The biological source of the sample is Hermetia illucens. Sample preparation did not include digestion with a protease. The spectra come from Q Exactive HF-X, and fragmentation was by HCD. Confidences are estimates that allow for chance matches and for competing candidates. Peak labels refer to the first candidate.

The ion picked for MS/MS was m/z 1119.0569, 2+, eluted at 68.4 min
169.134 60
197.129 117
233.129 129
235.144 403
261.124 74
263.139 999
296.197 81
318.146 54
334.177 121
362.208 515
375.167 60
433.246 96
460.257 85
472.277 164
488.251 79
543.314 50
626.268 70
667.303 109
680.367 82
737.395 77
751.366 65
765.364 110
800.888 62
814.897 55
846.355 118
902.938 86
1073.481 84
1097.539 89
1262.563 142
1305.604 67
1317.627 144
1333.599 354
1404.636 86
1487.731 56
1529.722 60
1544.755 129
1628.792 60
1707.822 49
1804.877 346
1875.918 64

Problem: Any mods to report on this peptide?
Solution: None.

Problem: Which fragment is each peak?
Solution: [(169.134, "internal PV-CO"), (197.129, "internal PV"), (233.129, "internal PY-CO"), (235.144, "a2"), (261.124, "internal PY"), (263.139, "b2"), (296.197, "internal PVV"), (318.146, "internal PYG"), (334.177, "internal YVA"), (362.208, "b3"), (375.167, "internal PYGG"), (433.246, "b4"), (472.277, "y5"), (488.251, "internal PYGGL"), (543.314, "y6"), (737.395, "y8"), (902.938, "y18++"), (1097.539, "y11"), (1317.627, "y13"), (1487.731, "y15"), (1544.755, "y16"), (1707.822, "y17"), (1804.877, "y18"), (1875.918, "y19")]

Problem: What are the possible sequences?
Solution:
1. VYVAPYGGLGYSSWGHAPVVSA, 99%

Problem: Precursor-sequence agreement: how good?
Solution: Calculated m/z: 1119.0549; error: +1.8 ppm.

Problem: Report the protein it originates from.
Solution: Uncharacterized protein (HERILL_LOCUS4036, A0A7R8UHC3), residues 17 to 38.

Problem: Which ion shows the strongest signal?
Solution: The ion at m/z 263.139 is b2, corresponding to the first 2 residues (VY), charge 1+.